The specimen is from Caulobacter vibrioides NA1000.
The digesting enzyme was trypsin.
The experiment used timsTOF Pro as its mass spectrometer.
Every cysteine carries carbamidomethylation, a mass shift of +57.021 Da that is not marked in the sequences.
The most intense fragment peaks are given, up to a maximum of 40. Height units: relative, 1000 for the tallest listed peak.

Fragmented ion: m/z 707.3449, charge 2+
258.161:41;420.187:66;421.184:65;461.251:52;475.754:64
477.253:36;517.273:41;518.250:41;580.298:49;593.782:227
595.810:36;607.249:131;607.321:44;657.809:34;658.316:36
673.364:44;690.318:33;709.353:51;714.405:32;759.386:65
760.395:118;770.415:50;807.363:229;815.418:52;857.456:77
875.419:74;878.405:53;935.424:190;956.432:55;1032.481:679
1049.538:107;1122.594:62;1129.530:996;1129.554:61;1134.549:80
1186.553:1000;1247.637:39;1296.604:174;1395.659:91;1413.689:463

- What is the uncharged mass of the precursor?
  1412.675 Da, which is the difference m/z − 1.00728 multiplied by 2.

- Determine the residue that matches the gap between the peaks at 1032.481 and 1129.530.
  They sit 97.049 apart, and that matches proline (P) (residue mass 97.053).

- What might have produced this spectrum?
  VQGPPGATVADMDR
Estimated confidence: 99%

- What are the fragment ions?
  y3+ (421.18), b5-H2O+ (461.25), y12++ (593.78), y5+ (607.25), b7+ (607.32), y13++ (657.81), y13++ 13C (658.32), y7+ (807.36), y8+ (878.41), y9+ (935.42), y10+ (1032.48), y11+ (1129.53), y12+ (1186.55), y13-H2O+ (1296.60), precursor+ (1413.69)

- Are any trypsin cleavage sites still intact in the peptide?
  No missed sites.

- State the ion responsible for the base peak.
  Peak at m/z 1186.553, assigned y12+: the last 12 residues (GPPGATVADMDR), charge 1+.

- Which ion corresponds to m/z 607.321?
  What appears at m/z 607.321 is b7+, namely the first 7 residues (VQGPPGA), charge 1+.